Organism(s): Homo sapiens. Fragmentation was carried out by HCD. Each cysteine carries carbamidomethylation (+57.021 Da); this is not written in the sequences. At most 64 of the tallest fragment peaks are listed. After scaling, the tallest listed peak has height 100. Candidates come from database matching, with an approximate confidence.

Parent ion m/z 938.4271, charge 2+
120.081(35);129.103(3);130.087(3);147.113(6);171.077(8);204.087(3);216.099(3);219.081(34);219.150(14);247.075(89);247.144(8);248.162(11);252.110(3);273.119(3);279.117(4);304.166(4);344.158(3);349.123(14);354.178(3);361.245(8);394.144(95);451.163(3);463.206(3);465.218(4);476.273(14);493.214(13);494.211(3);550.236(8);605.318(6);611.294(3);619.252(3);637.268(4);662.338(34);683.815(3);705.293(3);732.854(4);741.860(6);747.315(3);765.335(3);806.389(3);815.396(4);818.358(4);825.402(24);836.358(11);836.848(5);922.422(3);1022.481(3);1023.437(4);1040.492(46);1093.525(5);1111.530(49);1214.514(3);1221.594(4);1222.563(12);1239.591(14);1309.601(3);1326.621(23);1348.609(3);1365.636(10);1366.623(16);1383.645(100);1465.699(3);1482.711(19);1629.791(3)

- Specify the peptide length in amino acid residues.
  Its length is 17 residues.

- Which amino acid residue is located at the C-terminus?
  Lysine, written K.

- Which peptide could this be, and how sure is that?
  N(deam)MFVGSQATNYGEDLTK
Assignment confidence: 99%

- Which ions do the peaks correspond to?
  120.081 immonium F
129.103 y1-H2O
130.087 y1-NH3
147.113 y1
216.099 int. SQ
219.081 a2
219.150 int. FV-CO
247.075 b2
247.144 int. FV
248.162 y2
273.119 int. GSQ
279.117 int. MF
304.166 int. FVG
344.158 int. GSQA
361.245 y3
394.144 b3
465.218 a4
476.273 y4
493.214 b4
550.236 b5
605.318 y5
611.294 y11-H2O²⁺
619.252 b6-H2O
637.268 b6
662.338 y6
683.815 y13-NH3²⁺
732.854 y14-H2O²⁺
741.860 y14²⁺
747.315 b7-H2O
806.389 y15-H2O²⁺
815.396 y15²⁺
818.358 b8-H2O
825.402 y7
836.358 b8
922.422 y8-NH3
1022.481 y9-H2O
1040.492 y9
1093.525 y10-H2O
1111.530 y10
1214.514 b11
1222.563 y11-NH3
1239.591 y11
1309.601 y12-NH3
1326.621 y12
1365.636 y13-H2O
1366.623 y13-NH3
1383.645 y13
1465.699 y14-NH3
1482.711 y14
1629.791 y15

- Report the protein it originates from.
  Reticulocalbin-1 (RCN1, Q15293), residues 310 to 326.